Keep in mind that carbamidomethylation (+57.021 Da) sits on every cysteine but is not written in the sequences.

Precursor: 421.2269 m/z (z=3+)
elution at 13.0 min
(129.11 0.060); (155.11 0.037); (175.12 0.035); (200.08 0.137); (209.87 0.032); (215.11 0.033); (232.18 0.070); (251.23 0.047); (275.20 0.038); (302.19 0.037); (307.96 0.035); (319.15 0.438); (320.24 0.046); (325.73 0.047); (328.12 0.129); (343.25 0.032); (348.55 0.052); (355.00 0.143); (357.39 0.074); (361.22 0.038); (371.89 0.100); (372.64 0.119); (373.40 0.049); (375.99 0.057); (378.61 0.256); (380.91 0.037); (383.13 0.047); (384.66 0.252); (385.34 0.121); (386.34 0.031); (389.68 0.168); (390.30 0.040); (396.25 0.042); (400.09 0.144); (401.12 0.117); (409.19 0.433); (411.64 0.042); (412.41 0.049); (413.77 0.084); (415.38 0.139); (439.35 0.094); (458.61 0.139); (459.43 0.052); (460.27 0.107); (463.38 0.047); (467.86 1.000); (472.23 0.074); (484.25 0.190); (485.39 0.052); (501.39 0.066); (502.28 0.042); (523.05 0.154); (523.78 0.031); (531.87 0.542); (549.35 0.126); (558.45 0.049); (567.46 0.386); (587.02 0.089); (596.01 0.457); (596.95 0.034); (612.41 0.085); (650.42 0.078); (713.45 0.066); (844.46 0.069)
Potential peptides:
#1 AGAQGVKTMVSGR | secure
Precursor mass error: -1.6 ppm; Explained intensity: 64%; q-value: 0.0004; From protein: Small ribosomal subunit protein uS3 (rpsC, P21465); Protein positions: 143-155; Order taken from the database: none
Fragment matches:
129.11,b2+
175.12,y1+
200.08,b3+
215.11,y2-NH3+
232.18,y2+
319.15,y3+
325.73,y6++
328.12,b4+
355.00,y10+++
378.61,y11+++
389.68,y7++
413.77,b9-H2O++
415.38,precursor-H2O+++
439.35,y8++
467.86,y9++
472.23,b10++
484.25,b6+
485.39,b6+ isotope
531.87,y10++
549.35,y5+
567.46,y11++
587.02,y12-H2O++
596.01,y12++
612.41,b7+
650.42,y6+
713.45,b8+
844.46,b9+

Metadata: organism=Bacillus subtilis subsp. subtilis str. 168. Sample conditions: strain: 168 trp+; material: cells (intracellular proteins); extract: Arg-C digest; method: LTQ Orbitrap Elite, CID. Note that fragmentation was by CID. MS2 resolution: low (0.5 m/z tolerance).